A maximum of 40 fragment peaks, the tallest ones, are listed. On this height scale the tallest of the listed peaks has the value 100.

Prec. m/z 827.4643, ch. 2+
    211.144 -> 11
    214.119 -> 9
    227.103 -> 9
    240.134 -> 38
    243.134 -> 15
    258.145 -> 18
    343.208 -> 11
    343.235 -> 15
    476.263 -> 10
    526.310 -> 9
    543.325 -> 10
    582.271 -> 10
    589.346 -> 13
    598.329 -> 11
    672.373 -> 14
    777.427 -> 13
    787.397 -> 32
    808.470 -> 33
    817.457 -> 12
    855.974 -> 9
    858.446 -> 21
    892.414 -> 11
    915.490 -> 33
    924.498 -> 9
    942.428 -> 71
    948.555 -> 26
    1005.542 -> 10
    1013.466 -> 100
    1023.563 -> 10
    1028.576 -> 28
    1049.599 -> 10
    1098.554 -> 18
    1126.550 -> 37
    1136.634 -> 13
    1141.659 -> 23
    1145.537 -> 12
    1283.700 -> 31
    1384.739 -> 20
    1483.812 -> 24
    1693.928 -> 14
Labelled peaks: 948.555 y8, 1049.599 y9 +T, 1136.634 y10 +S, 1283.700 y11 +F, 258.145 b3 +VSA, 243.134 y2-H2O, 240.134 b3-H2O
Top candidate: VSAIFSTPLQHIVEL
Match confidence: probable
Modifications: none | Elemental formula: C77H124N18O22 | Calculated mass: 1652.9138 Da | Mass error: +0.2 ppm | Share of listed intensity explained: 18% | Bond coverage: 5 of 14 | Species: Saccharomyces cerevisiae | Measured neutral mass: 1652.914 Da

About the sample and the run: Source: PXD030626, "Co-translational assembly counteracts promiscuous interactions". The sample was sourced from Saccharomyces cerevisiae. Sample conditions: material: affinity pull-down eluate. Proteolytic enzyme: trypsin. Measurements were performed with Orbitrap Fusion Lumos as the instrument. Fragment peaks have been charge-reduced to 1+ wherever their charge could be determined.